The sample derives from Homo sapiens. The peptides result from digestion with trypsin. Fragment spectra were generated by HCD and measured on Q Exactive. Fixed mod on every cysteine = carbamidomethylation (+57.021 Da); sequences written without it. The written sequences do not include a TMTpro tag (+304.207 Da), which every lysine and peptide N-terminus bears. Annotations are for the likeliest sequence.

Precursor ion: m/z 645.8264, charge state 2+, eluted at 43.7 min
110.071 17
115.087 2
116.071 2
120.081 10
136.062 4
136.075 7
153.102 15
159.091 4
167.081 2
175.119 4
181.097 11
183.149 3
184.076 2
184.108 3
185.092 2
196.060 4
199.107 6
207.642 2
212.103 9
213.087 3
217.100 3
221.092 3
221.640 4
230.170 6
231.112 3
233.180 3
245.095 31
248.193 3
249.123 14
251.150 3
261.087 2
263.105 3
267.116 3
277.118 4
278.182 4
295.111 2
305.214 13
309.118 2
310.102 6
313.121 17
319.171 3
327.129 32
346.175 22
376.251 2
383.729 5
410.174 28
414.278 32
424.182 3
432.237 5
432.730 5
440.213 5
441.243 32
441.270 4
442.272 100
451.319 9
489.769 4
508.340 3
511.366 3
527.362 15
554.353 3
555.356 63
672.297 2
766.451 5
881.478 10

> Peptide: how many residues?
Residues: 8.

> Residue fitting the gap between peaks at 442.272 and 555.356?
The observed gap, 113.084, agrees with the residue mass of leucine or isoleucine (L/I), 113.084.

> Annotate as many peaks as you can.
313.12 (y2 +M[+15.9949]F); 410.17 (y3 +P); 442.27 (b1 +H); 555.36 (b2 +L); 766.45 (b4 +PN); 383.73 (b4++); 881.48 (b5 +D); 441.24 (b5++); 489.77 (b6++ +P); 249.12 (y2-CH4SO); 295.11 (y2-H2O); 346.18 (y3-CH4SO); 672.30 (y6-CH4SO); 432.24 (b5-H2O++); 432.73 (b5-NH3++); 414.28 (a1); 527.36 (a2); 184.11 (int(PN-CO)); 185.09 (int(DP-CO)); 212.10 (int(PN)); 213.09 (int(DP)); 217.10 (int(PM[+15.9949]-CO)); 245.10 (int(PM[+15.9949])); 327.13 (int(PND)); 424.18 (int(PNDP)); 440.21 (int(LPND)); 110.07 (imm(H)); 120.08 (imm(F)); 305.21 (cleaved tag)

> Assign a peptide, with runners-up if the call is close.
  HLPNDPM[+15.9949]F | 95%

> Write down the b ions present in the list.
b1, b2, b4, b5 and b6.

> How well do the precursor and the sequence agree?
A theoretical m/z of 645.8272 puts the error at -1.3 ppm.

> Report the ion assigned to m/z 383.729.
For m/z 383.729, the assignment is b4++: the first 4 residues (HLPN), charge 2+.